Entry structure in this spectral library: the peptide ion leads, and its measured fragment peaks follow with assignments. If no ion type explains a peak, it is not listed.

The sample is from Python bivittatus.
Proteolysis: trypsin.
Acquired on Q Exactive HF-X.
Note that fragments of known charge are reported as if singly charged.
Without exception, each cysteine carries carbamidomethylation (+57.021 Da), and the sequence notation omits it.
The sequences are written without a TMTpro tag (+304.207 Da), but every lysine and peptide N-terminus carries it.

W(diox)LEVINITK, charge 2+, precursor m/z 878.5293
#1 305.2148 | 15.71 <cleaved tag>
#2 451.3207 | 36.01 <y1>
#3 495.2896 | 3.81 <a1>
#4 523.2844 | 23.78 <b1>
#5 552.3685 | 33.23 <y2>
#6 608.3746 | 4.85 <a2>
#7 636.3691 | 12.48 <b2>
#8 665.4528 | 13.12 <y3>
#9 737.4160 | 6.41 <a3>
#10 765.4116 | 49.44 <b3>
#11 779.4960 | 29.47 <y4>
#12 836.4843 | 6.86 <a4>
#13 864.4802 | 43.80 <b4>
#14 892.5800 | 20.01 <y5>
#15 949.5687 | 3.53 <a5>
#16 977.5643 | 31.76 <b5>
#17 991.6497 | 8.17 <y6>
#18 1063.6121 | 2.86 <a6>
#19 1091.6063 | 31.62 <b6>
#20 1120.6899 | 5.37 <y7>
#21 1176.6960 | 3.78 <a7>
#22 1204.6923 | 17.22 <b7>
#23 1233.7762 | 4.14 <y8>
#24 1305.7391 | 6.84 <b8>
#25 1756.0529 | 100.00 <prec>
Estimated probability: 90%

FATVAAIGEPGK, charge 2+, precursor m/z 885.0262
#1 305.2143 | 11.74 <cleaved tag>
#2 343.1972 | 1.19 <int. ATVA>
#3 424.2878 | 8.81 <a1>
#4 444.2585 | 1.04 <y6-NH3 2+>
#5 451.3198 | 14.77 <y1>
#6 452.2829 | 25.39 <b1>
#7 495.3250 | 2.45 <a2>
#8 508.3414 | 4.26 <y2>
#9 523.3201 | 19.87 <b2>
#10 596.3727 | 2.96 <a3>
#11 605.3943 | 100.00 <y3>
#12 606.3576 | 4.61 <b3-H2O>
#13 624.3677 | 28.64 <b3>
#14 695.4410 | 5.74 <a4>
#15 705.4258 | 8.91 <b4-H2O>
#16 716.4261 | 3.85 <y4-H2O>
#17 723.4361 | 26.07 <b4>
#18 734.4372 | 5.82 <y4>
#19 773.4482 | 2.05 <y5-H2O>
#20 791.4586 | 33.98 <y5>
#21 794.4734 | 35.60 <b5>
#22 837.5148 | 2.08 <a6>
#23 865.5106 | 43.26 <b6>
#24 904.5423 | 14.95 <y6>
#25 950.5991 | 2.57 <a7>
#26 975.5797 | 11.72 <y7>
#27 978.5948 | 20.62 <b7>
#28 1035.6158 | 9.54 <b8>
#29 1046.6162 | 14.03 <y8>
#30 1136.6653 | 3.54 <a9>
#31 1145.6870 | 3.63 <y9>
#32 1164.6584 | 22.71 <b9>
#33 1246.7336 | 4.01 <y10>
#34 1317.7712 | 4.14 <y11>
#35 1769.0457 | 54.44 <prec>
Estimated probability: 99%